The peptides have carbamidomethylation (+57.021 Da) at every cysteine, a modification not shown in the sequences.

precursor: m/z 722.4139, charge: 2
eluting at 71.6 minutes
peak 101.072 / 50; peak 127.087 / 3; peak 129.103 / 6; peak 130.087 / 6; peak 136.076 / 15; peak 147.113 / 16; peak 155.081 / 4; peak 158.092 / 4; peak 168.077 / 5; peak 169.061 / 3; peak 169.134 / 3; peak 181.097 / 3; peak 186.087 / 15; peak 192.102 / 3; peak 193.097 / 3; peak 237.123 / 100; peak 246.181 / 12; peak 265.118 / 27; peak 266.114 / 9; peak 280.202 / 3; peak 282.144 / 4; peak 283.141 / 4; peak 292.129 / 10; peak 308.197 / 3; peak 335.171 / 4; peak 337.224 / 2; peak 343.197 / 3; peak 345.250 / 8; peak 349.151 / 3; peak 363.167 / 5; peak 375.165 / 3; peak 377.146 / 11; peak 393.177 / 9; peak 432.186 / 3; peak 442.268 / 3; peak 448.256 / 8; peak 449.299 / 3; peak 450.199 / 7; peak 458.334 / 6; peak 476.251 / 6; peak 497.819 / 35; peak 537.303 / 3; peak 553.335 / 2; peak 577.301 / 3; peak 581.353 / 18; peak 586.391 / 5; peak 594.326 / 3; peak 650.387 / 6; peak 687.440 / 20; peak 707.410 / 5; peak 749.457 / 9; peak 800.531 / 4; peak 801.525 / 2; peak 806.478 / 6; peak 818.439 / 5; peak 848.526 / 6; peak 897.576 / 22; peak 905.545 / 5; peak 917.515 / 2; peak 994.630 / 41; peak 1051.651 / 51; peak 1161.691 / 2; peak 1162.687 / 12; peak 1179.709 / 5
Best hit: TYQGPPITQIVVK [0.99]
Formula: C67H110N16O19
Calculated mass: 1442.8133 Da
Precursor mass error: -0.0 ppm
Share of listed intensity explained: 82%
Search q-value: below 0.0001
From protein: L,D-TPase catalytic domain-containing protein (Pden_2578, A1B571)
Protein positions: 31-43
Neutral mass: 1442.813 Da
Annotated peaks: {"a2": 237.123, "y10": 1051.651, "imm Q": 101.072, "y9": 994.630, "y9++": 497.819, "b2": 265.118, "y8": 897.576, "y6": 687.440, "y11-H2O++": 581.353, "y1": 147.113, "int. QG": 186.087, "imm Y": 136.076, "y2": 246.181, "y11-NH3": 1162.687, "int. YQ": 292.129, "b3": 393.177, "y3": 345.250, "b4": 450.199, "y1-NH3": 130.087, "int. PPITQI": 650.387, "y4": 458.334, "y1-H2O": 129.103, "y11": 1179.709, "y5": 586.391, "int. QG-CO": 158.092, "int. QGP": 283.141, "int. GP": 155.081, "y7": 800.531, "int. GP-CO": 127.087, "int. PPI": 308.197, "int. YQG": 349.151, "b3-H2O": 375.165, "int. PPITQ": 537.303, "int. ITQ": 343.197, "int. TQIV": 442.268, "b4-H2O": 432.186, "y11-H2O": 1161.691, "int. PITQI": 553.335}

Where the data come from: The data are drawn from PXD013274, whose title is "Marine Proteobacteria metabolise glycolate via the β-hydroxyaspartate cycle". Species sampled: Paracoccus denitrificans PD1222. Sample conditions: strain: PD1222; material: cells; time: mid-exponential phase; extract: SDS lysate, tryptic peptides (SP3). The digestion used trypsin. Tandem mass spectra were obtained on Q Exactive.